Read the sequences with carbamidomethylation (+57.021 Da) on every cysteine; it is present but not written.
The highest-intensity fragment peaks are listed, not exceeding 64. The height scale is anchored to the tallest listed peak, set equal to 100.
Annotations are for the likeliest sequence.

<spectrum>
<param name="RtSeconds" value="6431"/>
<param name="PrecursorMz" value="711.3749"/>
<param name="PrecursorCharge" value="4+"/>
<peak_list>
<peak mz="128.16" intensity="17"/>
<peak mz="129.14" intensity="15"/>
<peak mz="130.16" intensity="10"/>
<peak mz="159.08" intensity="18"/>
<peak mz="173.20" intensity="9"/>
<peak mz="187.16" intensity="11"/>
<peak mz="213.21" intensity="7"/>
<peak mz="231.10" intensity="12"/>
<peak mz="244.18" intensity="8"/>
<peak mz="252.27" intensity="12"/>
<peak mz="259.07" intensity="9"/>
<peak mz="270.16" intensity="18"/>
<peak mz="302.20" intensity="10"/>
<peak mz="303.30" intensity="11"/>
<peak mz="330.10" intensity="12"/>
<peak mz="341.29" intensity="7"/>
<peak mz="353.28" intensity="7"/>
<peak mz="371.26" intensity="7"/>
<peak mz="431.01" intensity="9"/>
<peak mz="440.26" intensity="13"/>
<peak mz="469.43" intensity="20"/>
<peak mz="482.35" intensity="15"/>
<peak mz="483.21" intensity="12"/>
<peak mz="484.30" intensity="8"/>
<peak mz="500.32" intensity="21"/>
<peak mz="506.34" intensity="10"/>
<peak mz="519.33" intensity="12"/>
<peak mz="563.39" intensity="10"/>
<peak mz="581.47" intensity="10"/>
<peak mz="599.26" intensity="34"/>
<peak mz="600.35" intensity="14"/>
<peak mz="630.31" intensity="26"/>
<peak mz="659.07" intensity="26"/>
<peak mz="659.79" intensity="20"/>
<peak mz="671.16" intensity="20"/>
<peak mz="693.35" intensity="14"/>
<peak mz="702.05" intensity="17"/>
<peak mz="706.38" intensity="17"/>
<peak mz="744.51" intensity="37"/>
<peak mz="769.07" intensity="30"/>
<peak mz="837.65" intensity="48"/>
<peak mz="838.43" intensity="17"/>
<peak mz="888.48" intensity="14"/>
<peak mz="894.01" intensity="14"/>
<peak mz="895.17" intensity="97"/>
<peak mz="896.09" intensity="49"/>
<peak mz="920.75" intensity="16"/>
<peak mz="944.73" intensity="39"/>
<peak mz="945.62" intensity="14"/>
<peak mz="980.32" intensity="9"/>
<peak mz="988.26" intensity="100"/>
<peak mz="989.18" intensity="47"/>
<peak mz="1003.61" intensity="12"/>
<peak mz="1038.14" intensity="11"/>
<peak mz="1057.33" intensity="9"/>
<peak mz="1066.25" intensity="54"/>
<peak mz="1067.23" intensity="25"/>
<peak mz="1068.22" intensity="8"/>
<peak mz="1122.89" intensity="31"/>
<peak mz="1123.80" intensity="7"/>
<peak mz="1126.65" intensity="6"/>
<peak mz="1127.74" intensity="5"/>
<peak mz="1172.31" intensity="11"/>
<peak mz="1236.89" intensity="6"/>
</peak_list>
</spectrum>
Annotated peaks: {"y2 +RK": 303.30, "y4 +TD": 519.33, "y8": 1003.61, "y12(2+)": 744.51, "y14(2+) +SV": 837.65, "y15(2+) +D": 895.17, "y16(2+) +V": 944.73, "y17(2+) +S": 988.26, "y17(3+)": 659.07, "y19(2+) +GV": 1066.25, "y20(2+) +L": 1122.89, "y21(2+) +V": 1172.31, "y22(2+) +E": 1236.89, "b2 +[+42.0106]-LN": 270.16, "b3 +T": 371.26, "b4 +E": 500.32, "b5 +V": 599.26, "b17(2+)": 920.75, "b3-H2O": 353.28, "a1": 128.16, "y5-NH3 or y16(3+)": 630.31, "W immonium": 159.08, "b5 iso1": 600.35}
Possible peptides:
  [+42.0106]-LNTEVLGVSVDSVFSHLAWVQTDRK: 80%
Neutral mass: 2841.470 Da

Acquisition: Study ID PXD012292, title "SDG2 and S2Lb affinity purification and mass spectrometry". Sampled organism(s): Arabidopsis thaliana. Sample details: material: seedlings; time: 10 days old. Cleavage enzyme: trypsin. Instrument of acquisition: Orbitrap Fusion. The fragment scans are low resolution (about ±0.5 m/z).